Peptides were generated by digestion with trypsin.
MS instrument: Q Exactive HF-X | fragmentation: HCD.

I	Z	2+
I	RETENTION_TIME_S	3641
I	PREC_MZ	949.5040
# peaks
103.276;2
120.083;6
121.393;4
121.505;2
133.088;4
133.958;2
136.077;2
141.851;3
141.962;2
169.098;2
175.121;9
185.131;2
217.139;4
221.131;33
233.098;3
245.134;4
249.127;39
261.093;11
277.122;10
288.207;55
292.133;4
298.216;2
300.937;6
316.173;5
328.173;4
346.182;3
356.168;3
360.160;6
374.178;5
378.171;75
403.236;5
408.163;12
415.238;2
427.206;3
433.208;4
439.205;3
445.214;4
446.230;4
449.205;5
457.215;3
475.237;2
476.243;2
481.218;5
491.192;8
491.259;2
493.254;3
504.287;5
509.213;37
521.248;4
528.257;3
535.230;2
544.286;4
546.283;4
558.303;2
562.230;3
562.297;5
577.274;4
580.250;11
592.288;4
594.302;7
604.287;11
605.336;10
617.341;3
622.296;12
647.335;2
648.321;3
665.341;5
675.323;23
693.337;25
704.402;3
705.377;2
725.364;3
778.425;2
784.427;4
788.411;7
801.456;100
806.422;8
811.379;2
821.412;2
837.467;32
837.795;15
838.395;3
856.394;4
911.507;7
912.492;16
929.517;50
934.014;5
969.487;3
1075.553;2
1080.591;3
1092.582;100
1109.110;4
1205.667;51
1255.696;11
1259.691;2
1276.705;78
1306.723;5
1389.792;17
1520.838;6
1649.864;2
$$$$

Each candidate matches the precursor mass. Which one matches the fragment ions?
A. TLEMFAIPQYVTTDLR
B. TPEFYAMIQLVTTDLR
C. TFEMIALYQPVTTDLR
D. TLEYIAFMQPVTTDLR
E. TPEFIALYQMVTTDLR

Best fit: C

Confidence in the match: confident
Fragment ions:
- 120.083: F immonium
- 136.077: Y immonium
- 175.121: y1
- 185.131: int IA
- 217.139: int MI-CO
- 221.131: a2
- 233.098: int EM-CO
- 245.134: int MI
- 249.127: b2
- 261.093: int EM
- 277.122: int FE
- 288.207: y2
- 292.133: int YQ
- 298.216: int IAL
- 316.173: int MIA
- 356.168: int EMI-H2O
- 360.160: b3-H2O
- 374.178: int EMI
- 378.171: b3
- 403.236: y3
- 408.163: int FEM
- 445.214: int EMIA
- 481.218: a4
- 504.287: y4
- 509.213: b4
- 521.248: int FEMI
- 594.302: a5
- 604.287: b5-H2O
- 605.336: y5
- 622.296: b5
- 665.341: a6
- 675.323: b6-H2O
- 693.337: b6
- 704.402: y6
- 778.425: a7
- 784.427: y7-NH3
- 788.411: b7-H2O
- 801.456: y7
- 806.422: b7
- 911.507: y8-H2O
- 912.492: y8-NH3
- 929.517: y8
- 969.487: b8
- 1075.553: y9-NH3
- 1092.582: y9
- 1205.667: y10
- 1276.705: y11
- 1389.792: y12
- 1520.838: y13
- 1649.864: y14